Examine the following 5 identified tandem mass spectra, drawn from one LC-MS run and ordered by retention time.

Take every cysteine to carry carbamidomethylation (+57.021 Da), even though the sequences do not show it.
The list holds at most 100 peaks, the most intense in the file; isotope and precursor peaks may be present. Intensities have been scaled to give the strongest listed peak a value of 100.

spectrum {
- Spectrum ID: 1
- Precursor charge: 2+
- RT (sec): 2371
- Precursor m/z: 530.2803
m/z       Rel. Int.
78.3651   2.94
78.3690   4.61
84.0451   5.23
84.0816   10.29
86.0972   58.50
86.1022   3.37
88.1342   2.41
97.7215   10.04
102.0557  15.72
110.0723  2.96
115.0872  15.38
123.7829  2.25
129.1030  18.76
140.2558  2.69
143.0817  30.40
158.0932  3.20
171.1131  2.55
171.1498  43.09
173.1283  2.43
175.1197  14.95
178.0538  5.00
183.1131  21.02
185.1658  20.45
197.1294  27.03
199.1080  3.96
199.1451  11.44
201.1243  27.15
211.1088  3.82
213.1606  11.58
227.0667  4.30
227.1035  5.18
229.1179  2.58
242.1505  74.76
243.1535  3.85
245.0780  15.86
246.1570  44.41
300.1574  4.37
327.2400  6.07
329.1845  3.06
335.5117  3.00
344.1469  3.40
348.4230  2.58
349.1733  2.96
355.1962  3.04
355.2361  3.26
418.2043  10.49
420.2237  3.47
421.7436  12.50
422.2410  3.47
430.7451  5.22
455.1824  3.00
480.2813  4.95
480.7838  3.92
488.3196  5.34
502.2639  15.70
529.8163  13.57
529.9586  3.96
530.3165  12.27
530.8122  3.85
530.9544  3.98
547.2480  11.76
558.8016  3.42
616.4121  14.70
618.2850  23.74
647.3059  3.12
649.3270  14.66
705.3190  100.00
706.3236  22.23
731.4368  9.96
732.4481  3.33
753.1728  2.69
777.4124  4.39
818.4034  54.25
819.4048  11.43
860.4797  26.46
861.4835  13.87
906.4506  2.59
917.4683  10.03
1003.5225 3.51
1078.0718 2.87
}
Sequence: AAVISAEGDAR - high
Calculated monoisotopic mass: 1058.5356 Da; Error: +9.8 ppm
Annotated peaks:
ion	m/z
E-H2O immonium	84.0451
L/I immonium	86.0972
E immonium	102.0557
a2	115.0872
b2	143.0817
y1-NH3	158.0932
int. AV	171.1131
int. IS-CO	173.1283
y1	175.1197
int. IS-H2O	183.1131
int. VI-CO	185.1658
int. IS	201.1243
int. VI	213.1606
b3	242.1505
b3 M+1	243.1535
y2	246.1570
a4	327.2400
b4	355.2361
y4	418.2043
y5	547.2480
y6	618.2850
y7	705.3190
y7 M+1	706.3236
y8	818.4034
y8 M+1	819.4048
y9	917.4683

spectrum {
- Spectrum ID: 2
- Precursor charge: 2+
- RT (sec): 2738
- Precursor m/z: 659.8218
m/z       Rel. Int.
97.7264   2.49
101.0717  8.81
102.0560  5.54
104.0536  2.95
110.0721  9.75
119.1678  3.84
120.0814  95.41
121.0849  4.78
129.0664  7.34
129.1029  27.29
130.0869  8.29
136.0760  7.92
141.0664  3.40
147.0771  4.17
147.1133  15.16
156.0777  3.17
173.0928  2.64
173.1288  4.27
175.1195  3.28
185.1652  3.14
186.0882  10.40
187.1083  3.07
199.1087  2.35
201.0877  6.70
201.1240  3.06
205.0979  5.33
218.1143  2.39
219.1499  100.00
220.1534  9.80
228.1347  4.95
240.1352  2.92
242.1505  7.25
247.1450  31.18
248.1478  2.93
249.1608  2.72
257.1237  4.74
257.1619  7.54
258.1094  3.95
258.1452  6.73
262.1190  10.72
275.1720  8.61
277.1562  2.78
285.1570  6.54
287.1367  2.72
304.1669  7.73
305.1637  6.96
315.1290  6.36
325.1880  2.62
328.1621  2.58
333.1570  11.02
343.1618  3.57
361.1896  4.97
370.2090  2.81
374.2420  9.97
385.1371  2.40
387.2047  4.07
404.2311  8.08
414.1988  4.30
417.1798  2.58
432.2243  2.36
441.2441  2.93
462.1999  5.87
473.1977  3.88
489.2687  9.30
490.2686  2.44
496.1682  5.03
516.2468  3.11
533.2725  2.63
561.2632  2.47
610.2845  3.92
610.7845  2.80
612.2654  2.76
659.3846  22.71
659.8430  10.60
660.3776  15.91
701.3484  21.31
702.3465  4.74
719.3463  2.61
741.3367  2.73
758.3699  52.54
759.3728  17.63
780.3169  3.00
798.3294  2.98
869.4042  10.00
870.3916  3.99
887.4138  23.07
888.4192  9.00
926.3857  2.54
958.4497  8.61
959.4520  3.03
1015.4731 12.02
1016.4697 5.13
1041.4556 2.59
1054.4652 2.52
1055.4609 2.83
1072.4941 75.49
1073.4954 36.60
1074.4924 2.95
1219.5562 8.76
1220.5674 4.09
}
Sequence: VFGGAEGPDDVQK - high
Calculated monoisotopic mass: 1317.6201 Da; Error: +6.8 ppm
Annotated peaks:
ion	m/z
Q immonium	101.0717
E immonium	102.0560
F immonium	120.0814
F immonium M+1	121.0849
int. GA	129.0664
y1-H2O	129.1029
y1-NH3	130.0869
y1	147.1133
int. AE-CO	173.0928
int. GGA	186.0882
int. AE	201.0877
int. FG	205.0979
a2	219.1499
a2 M+1	220.1534
int. VQ	228.1347
b2	247.1450
b2 M+1	248.1478
y2-H2O	257.1619
int. GAE	258.1094
y2-NH3	258.1452
int. FGG	262.1190
y2	275.1720
b3	304.1669
int. GGAE	315.1290
int. FGGA	333.1570
int. DVQ	343.1618
b4	361.1896
y3	374.2420
int. GPDD	385.1371
a5	404.2311
b5	432.2243
y4	489.2687
y4 M+1	490.2686
a6	533.2725
b6	561.2632
y12^2	610.2845
y12^2 M+1	610.7845
y6	701.3484
y6 M+1	702.3465
y7-NH3	741.3367
y7	758.3699
y7 M+1	759.3728
y8-H2O	869.4042
y8-NH3	870.3916
y8	887.4138
y8 M+1	888.4192
y9	958.4497
y9 M+1	959.4520
y10	1015.4731
y10 M+1	1016.4697
y11-NH3	1055.4609
y11	1072.4941
y11 M+1	1073.4954
y11 M+2	1074.4924
y12	1219.5562
y12 M+1	1220.5674

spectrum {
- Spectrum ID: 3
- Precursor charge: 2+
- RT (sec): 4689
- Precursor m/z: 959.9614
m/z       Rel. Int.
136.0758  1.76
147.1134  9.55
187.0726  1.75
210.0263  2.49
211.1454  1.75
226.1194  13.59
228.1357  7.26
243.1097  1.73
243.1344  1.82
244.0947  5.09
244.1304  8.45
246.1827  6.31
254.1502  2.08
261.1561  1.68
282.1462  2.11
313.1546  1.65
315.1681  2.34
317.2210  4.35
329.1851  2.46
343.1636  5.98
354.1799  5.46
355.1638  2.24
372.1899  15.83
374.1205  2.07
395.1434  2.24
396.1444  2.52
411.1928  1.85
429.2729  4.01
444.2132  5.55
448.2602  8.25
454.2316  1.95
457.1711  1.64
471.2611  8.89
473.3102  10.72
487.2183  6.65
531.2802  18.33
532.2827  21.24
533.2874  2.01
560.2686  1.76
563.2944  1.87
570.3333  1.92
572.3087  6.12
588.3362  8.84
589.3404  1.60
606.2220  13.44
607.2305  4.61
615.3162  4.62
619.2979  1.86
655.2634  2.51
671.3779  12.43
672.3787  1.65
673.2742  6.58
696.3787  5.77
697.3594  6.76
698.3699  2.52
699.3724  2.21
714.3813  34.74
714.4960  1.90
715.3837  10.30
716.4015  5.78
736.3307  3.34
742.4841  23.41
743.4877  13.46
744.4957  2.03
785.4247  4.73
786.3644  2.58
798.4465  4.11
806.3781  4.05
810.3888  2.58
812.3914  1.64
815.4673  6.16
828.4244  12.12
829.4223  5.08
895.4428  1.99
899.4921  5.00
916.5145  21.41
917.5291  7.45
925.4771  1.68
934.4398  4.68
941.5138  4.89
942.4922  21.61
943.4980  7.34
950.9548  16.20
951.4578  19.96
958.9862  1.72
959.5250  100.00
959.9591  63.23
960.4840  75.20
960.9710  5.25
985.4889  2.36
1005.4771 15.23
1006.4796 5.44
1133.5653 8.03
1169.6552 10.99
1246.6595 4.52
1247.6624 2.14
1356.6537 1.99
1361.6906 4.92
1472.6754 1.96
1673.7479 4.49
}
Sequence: EGIEEDLKAQQDDMAVK - high
Calculated monoisotopic mass: 1917.8990 Da; Error: +4.8 ppm
Annotated peaks:
ion	m/z
y1	147.1134
b2	187.0726
y2	246.1827
b3-H2O	282.1462
y3	317.2210
int. EED	374.1205
b4-H2O	411.1928
y4	448.2602
y5	563.2944
y11-NH3^2	615.3162
b6-H2O	655.2634
b6	673.2742
b13^2	736.3307
b7	786.3644
y7	806.3781
y14^2	810.3888
y16^2	895.4428
y8	934.4398
prec-H2O^2	950.9548
prec-H2O^2 M+1	951.4578
prec^2	959.9591
b9	985.4889
y9	1005.4771
y9 M+1	1006.4796
y10	1133.5653
y11	1246.6595
y11 M+1	1247.6624
b12	1356.6537
y12	1361.6906
b15	1673.7479

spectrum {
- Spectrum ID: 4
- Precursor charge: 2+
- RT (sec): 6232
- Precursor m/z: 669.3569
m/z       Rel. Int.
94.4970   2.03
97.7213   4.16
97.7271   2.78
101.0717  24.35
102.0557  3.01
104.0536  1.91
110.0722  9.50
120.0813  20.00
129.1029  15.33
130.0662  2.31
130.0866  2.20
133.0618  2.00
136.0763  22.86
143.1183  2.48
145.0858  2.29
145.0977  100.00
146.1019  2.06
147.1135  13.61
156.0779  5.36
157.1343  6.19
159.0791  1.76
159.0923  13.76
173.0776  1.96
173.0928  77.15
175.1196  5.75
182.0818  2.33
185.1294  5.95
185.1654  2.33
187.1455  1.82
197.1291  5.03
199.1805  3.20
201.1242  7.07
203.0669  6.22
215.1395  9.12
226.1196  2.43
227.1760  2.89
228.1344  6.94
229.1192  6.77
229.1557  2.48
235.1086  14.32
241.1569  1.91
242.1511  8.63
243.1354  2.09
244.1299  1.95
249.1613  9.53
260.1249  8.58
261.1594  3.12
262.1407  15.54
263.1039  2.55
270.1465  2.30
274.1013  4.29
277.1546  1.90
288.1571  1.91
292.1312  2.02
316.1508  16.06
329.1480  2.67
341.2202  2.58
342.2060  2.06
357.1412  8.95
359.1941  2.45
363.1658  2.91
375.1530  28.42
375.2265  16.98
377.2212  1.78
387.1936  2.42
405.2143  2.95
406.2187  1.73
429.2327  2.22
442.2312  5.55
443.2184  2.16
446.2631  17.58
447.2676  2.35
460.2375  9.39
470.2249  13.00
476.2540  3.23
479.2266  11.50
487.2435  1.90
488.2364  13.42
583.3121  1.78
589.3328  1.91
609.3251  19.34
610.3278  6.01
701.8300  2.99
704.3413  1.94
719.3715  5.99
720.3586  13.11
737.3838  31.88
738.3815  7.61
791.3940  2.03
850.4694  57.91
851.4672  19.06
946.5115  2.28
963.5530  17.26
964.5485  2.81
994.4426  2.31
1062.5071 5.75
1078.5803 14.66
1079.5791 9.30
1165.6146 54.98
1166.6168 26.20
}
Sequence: TASDIIQYALDK - high
Calculated monoisotopic mass: 1336.6874 Da; Error: +8.8 ppm
Annotated peaks:
ion	m/z
Q immonium	101.0717
y1-H2O	129.1029
y1-NH3	130.0866
Y immonium	136.0763
a2	145.0977
a2 M+1	146.1019
y1	147.1135
int. AL-CO	157.1343
b2	173.0928
int. AL	185.1294
int. II-CO	199.1805
int. DI-CO	201.1242
int. SD	203.0669
int. II	227.1760
int. DI	229.1192
int. YA	235.1086
int. IQ	242.1511
y2-H2O	244.1299
b3	260.1249
y2	262.1407
int. QY	292.1312
int. SDI	316.1508
int. DII	342.2060
b4-H2O	357.1412
int. QYA	363.1658
b4	375.1530
y3	375.2265
int. IQY	405.2143
int. IQY M+1	406.2187
y4-NH3	429.2327
y4	446.2631
y4 M+1	447.2676
b5-H2O	470.2249
int. IQYA	476.2540
b5	488.2364
y10^2	583.3121
y5	609.3251
y5 M+1	610.3278
y6-H2O	719.3715
y6-NH3	720.3586
y6	737.3838
y6 M+1	738.3815
y7	850.4694
y7 M+1	851.4672
y8	963.5530
y8 M+1	964.5485
y9	1078.5803
y9 M+1	1079.5791
y10	1165.6146
y10 M+1	1166.6168

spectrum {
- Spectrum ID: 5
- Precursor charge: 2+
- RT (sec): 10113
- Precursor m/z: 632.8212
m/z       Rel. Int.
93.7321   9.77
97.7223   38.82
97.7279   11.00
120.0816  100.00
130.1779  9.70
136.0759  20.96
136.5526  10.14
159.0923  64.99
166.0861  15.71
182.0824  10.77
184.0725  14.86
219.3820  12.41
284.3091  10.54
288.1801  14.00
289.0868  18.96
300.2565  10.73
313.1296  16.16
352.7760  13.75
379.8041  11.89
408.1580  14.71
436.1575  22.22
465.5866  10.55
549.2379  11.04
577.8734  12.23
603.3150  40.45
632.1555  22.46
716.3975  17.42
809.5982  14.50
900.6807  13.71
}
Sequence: [Acetyl]-MDFLLAEIDR - fairly high
Calculated monoisotopic mass: 1263.6169 Da; Error: +8.6 ppm
Annotated peaks:
ion	m/z
F immonium	120.0816
b2	289.0868
a3	408.1580
b3	436.1575
b4	549.2379
y5	603.3150
y6	716.3975

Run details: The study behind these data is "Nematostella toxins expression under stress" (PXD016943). Species: Nematostella vectensis. The study asks how abiotic stress affects venom (toxin) production in the sea anemone Nematostella vectensis from populations along a latitudinal cline. For proteomics, female polyps from a Massachusetts and a North Carolina population were exposed to a combined stress (heat, salinity, UV) or kept at control conditions, and their proteomes were compared by label-free quantification, with control and stress samples run in pairs and technical triplicates. Sample conditions: material: whole polyps (3 females pooled); strain: North Carolina population; treatment: control (20 °C, normal conditions). The protease used was trypsin. These are HCD spectra acquired on Q Exactive.